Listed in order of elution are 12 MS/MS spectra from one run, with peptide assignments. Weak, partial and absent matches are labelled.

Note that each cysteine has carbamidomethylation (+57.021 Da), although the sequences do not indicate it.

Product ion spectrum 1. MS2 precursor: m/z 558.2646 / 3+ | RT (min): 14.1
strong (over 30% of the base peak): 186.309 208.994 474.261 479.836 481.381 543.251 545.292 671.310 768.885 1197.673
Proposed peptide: KGQNDAGVNDEAPTEK [very likely]
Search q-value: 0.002
Residues whose order the peaks leave open: K1-D5, A6-G7, V8-E11, P13-K16
Peak identities: 474.261 y4, 543.251 b5, 545.292 y5, 671.310 b7

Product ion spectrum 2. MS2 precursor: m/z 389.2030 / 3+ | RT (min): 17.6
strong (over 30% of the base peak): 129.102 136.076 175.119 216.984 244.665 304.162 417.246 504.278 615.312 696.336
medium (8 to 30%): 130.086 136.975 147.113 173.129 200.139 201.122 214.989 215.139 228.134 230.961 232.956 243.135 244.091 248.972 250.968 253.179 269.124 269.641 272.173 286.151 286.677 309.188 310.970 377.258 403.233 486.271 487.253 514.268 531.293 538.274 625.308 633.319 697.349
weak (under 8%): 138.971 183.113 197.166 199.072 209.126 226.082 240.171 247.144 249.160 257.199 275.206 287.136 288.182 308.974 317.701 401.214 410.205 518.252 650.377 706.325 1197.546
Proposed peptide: LENIASHEPR [near certain]
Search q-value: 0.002
Residues whose order the peaks leave open: L1-E2, N3-I4
Peak identities: 175.119 y1, 215.139 a2, 243.135 b2, 269.641 y4^2, 272.173 y2, 401.214 y3, 518.252 y9-NH3^2, 538.274 y4, 625.308 y5, 696.336 y6

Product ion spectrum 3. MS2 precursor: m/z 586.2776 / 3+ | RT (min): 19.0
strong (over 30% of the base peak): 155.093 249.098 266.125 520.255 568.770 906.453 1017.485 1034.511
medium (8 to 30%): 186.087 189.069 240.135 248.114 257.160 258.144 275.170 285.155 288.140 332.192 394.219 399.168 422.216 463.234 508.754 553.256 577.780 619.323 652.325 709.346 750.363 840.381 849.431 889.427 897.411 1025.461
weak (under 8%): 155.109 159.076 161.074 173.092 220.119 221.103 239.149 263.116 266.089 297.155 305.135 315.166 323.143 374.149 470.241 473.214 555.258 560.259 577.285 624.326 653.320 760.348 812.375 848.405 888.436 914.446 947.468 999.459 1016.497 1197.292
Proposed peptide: GPQGSQGERGADGEVGQK [toss-up]
Peak identities: 257.160 y2-H2O, 258.144 y2-NH3, 275.170 y2, 315.166 y3-NH3, 332.192 y3, 508.754 y10^2, 555.258 b6, 709.346 y14^2, 897.411 b9, 999.459 y10-NH3, 1016.497 y10, 1025.461 b11

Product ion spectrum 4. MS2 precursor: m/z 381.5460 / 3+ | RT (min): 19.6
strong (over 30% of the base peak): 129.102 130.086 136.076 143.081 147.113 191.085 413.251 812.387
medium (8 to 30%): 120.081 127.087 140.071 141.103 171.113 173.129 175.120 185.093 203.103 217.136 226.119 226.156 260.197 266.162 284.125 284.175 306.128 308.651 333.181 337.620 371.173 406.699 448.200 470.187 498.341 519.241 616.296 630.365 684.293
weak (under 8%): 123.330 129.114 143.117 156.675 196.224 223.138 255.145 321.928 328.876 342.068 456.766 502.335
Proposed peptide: KGIGGIPADADK selected as M+1 [near certain]
Residues whose order the peaks leave open: K1-G5, A10-D11
Peak identities: 129.102 y1-H2O, 130.086 y1-NH3, 141.103 b3-H2O^2, 147.113 y1, 284.125 int(PAD), 308.651 y6^2, 333.181 y3, 413.251 b5, 448.200 y4, 470.187 int(PADAD), 519.241 y5, 616.296 y6

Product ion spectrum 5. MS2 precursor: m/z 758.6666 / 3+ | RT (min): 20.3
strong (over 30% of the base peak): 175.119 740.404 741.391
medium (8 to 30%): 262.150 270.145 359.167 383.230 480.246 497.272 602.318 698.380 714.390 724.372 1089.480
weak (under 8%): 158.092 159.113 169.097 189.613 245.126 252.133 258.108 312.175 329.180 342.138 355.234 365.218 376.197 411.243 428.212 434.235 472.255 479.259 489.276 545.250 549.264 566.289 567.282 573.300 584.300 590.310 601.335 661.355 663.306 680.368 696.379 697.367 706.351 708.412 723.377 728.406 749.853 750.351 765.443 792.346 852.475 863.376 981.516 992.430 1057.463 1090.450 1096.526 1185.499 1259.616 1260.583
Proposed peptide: SVSEHTWTEQPEAESSQADR [likely]
Peak identities: 158.092 y1-NH3, 159.113 a2, 169.097 b2-H2O, 175.119 y1, 245.126 y4^2, 545.250 y10^2, 663.306 y6, 792.346 y7, 863.376 y8, 992.430 y9, 1057.463 b9, 1089.480 y10, 1185.499 b10

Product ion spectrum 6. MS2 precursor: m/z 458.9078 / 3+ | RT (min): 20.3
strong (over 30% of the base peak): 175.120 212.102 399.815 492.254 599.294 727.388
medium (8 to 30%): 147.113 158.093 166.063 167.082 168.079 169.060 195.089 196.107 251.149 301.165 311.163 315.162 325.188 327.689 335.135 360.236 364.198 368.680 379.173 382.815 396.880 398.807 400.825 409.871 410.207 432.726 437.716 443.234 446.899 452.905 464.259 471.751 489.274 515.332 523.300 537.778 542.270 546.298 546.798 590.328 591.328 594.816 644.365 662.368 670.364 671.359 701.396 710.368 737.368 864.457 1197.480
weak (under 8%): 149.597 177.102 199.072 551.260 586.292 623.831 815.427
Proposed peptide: QGPNLHGFYGRK selected as M+1 [near certain]
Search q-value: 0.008
Residues whose order the peaks leave open: Q1-G2, G10-R11
Peak identities: 147.113 y1, 158.093 a2, 168.079 b2-H2O, 169.060 b2-NH3, 315.162 b6-H2O^2, 325.188 int(PNL), 360.236 y3, 364.198 y6^2, 379.173 b4-H2O, 396.880 y10^3, 432.726 y7^2, 452.905 p-NH3^3, 489.274 y8^2, 492.254 b5-H2O, 523.300 y4, 537.778 y9-NH3^2, 546.298 y9^2, 546.798 y9^2+i, 594.816 y10^2, 670.364 y5, 710.368 y6-NH3, 727.388 y6, 864.457 y7

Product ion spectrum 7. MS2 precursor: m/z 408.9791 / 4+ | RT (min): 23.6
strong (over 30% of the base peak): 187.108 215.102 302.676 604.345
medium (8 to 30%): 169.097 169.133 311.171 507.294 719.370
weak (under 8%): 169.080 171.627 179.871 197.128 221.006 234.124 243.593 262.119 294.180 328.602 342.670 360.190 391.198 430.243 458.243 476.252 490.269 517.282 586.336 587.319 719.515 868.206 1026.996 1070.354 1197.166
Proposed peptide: unidentified

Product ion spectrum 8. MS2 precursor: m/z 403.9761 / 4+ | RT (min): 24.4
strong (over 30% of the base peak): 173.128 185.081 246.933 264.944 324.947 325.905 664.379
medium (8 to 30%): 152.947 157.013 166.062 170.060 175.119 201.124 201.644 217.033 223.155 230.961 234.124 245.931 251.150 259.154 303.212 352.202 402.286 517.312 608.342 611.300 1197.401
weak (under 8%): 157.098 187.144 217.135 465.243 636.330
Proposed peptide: ATLHPTQTVFDVKR [very likely]
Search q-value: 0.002
Residues whose order the peaks leave open: A1-V9
Peak identities: 175.119 y1, 201.644 y3^2, 259.154 y4^2, 303.212 y2, 402.286 y3, 517.312 y4, 664.379 y5

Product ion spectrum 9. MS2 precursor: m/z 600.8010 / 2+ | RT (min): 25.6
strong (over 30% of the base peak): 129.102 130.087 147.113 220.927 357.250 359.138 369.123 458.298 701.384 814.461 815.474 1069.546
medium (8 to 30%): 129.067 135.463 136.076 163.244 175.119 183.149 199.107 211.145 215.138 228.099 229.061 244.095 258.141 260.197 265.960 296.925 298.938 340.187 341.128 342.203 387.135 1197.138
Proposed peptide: MD[-18.0106]GTLNETPLK [toss-up]; else MD[-18.0106]GTLNETPIK [toss-up]
Peak identities, taking the likeliest candidate: 129.102 y1-H2O, 130.087 y1-NH3, 147.113 y1, 183.149 int(PL-CO), 199.107 int(TP), 211.145 int(PL), 215.138 int(TL), 229.061 b2, 244.095 int(NE), 260.197 y2, 357.250 y3, 359.138 a4, 369.123 b4-H2O, 387.135 b4, 458.298 y4, 701.384 y6, 814.461 y7, 1069.546 y10

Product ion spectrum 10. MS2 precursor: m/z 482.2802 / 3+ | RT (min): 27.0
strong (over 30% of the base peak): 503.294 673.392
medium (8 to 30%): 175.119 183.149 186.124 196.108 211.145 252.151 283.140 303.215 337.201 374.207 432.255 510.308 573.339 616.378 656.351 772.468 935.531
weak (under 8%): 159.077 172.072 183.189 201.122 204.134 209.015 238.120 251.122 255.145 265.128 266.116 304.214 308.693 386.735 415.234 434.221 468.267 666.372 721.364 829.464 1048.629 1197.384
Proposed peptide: NGKPLYVGLAEKR [near certain]
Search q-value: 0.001
Residues whose order the peaks leave open: N1-G2
Peak identities: 172.072 b2, 175.119 y1, 183.149 int(PL-CO), 186.124 int(GK), 211.145 int(PL), 252.151 y4^2, 283.140 b3-NH3, 303.215 y2, 308.693 y5^2, 337.201 y6^2, 374.207 int(PLY), 386.735 y7^2, 415.234 b8^2, 432.255 y3, 468.267 y8^2, 503.294 y4, 510.308 b5, 573.339 y10^2, 616.378 y5, 656.351 b6-NH3, 673.392 y6, 772.468 y7, 829.464 b8, 935.531 y8, 1048.629 y9

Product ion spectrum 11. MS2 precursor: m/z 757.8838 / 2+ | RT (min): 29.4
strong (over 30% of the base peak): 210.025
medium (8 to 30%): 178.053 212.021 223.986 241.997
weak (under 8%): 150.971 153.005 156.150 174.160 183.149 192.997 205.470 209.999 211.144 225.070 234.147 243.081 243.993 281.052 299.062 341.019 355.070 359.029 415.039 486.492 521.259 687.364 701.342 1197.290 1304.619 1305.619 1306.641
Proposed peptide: LPPLEETVDATDSK [likely]
Peak identities: 183.149 a2, 211.144 b2, 234.147 y2, 521.259 y5, 701.342 y13^2, 1304.619 y12, 1305.619 y12+i

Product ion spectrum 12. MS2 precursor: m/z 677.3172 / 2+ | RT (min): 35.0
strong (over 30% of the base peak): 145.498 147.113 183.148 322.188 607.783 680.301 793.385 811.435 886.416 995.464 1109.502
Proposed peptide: FPNMALNEDFR [near certain]
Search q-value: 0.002
Residues whose order the peaks leave open: F1-P2, M4-A5, N7-D9, F10-R11
Peak identities: 322.188 y2, 680.301 y5, 793.385 y6, 995.464 y8, 1109.502 y9

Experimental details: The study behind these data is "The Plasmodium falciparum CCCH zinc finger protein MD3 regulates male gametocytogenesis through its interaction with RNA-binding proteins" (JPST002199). Conditions of this sample: organism: Plasmodium falciparum. The digesting enzyme was trypsin. These are HCD spectra.